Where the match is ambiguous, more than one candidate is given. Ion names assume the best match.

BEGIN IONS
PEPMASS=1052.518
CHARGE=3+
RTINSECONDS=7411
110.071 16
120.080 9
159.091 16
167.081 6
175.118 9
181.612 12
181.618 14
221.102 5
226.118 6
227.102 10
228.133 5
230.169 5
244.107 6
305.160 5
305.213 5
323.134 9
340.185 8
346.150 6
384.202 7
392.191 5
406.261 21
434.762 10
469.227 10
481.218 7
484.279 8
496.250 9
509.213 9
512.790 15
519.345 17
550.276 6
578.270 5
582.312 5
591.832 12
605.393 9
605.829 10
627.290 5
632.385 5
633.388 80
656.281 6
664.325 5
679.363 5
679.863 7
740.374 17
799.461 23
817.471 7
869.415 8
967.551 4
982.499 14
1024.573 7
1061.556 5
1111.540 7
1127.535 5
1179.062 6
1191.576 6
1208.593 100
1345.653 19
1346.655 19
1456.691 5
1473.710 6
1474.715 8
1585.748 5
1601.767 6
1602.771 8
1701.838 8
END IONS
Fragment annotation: 175.118 -> y1 +R; 496.250 -> y4 +SSF; 627.290 -> y5 +M; 740.374 -> y6 +L; 869.415 -> y7 +E; 982.499 -> y8 +L; 1111.540 -> y9 +E; 1208.593 -> y10 +P; 1345.653 -> y11 +H; 1473.710 -> y12 +Q; 1601.767 -> y13 +Q; 406.261 -> b1 +[TMTpro]-T; 519.345 -> b2 +L; 633.388 -> b3 +N; 305.160 -> y2-NH3; 392.191 -> y3-NH3; 1191.576 -> y10-NH3; 664.325 -> y11-H2O^2; 1456.691 -> y12-NH3; 799.461 -> b5-H3PO4; 967.551 -> b7-H3PO4; 1024.573 -> b8-H3PO4; 605.393 -> a3; 226.118 -> internal-PAG; 227.102 -> internal-PE; 228.133 -> internal-LN; 244.107 -> internal-GW; 340.185 -> internal-PEL; 469.227 -> internal-PELE; 582.312 -> internal-PELEL; 110.071 -> imm H; 120.080 -> imm F; 159.091 -> imm W; 305.213 -> whole tag; 1346.655 -> y11 13C; 1474.715 -> y12 13C; 1602.771 -> y13 13C
Peptide candidates:
1) [TMTpro]-TLNPS[Phospho]PAGWFVQQHPELELMSSFR | 99%
Chemical formula: C134[13C]7H213N34[15N]2O42PS; Calculated mass: 3154.5272 Da; Matched intensity: 72%; Backbone bonds with an ion: 14 of 23; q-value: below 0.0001; From protein: Serine/threonine-protein kinase 11-interacting protein (STK11IP, Q8N1F8); Residues: 400-423; Taxon: Homo sapiens; Measured neutral mass: 3154.532 Da

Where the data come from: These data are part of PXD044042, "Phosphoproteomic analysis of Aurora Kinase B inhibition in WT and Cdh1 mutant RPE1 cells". The sample derives from Homo sapiens. Protease: trypsin. Acquired on Orbitrap Eclipse with HCD.